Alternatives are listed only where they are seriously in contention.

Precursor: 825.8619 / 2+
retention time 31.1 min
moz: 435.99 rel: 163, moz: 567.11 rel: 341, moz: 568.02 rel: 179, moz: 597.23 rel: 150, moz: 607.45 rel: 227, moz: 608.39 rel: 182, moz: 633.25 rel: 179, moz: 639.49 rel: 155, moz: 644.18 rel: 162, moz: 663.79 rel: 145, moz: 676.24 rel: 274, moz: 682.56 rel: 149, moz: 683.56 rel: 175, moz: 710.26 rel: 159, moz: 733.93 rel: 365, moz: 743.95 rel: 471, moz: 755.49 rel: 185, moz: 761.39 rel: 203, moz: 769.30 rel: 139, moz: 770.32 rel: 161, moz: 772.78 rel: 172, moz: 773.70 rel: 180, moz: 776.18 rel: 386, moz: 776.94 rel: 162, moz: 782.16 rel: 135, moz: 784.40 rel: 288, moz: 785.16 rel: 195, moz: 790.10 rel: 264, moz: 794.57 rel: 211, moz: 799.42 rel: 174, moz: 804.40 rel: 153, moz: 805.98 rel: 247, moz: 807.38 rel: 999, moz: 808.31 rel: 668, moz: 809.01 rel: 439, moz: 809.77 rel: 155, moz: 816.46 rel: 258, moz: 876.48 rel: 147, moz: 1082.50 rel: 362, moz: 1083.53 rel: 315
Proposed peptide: LADSEQMDQSHFSR, confident, 99%
Mods: none
Calculated mass: 1649.7104 Da
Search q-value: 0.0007
Peak annotations: 633.25 (y5); 644.18 (b6); 676.24 (y11++); 733.93 (y12++); 761.39 (y6); 769.30 (y13++); 876.48 (y7)

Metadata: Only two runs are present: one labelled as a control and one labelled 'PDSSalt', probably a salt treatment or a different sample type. Protease used: trypsin. The experiment used CID for fragmentation. Expect fragment mass errors of up to 0.5 m/z.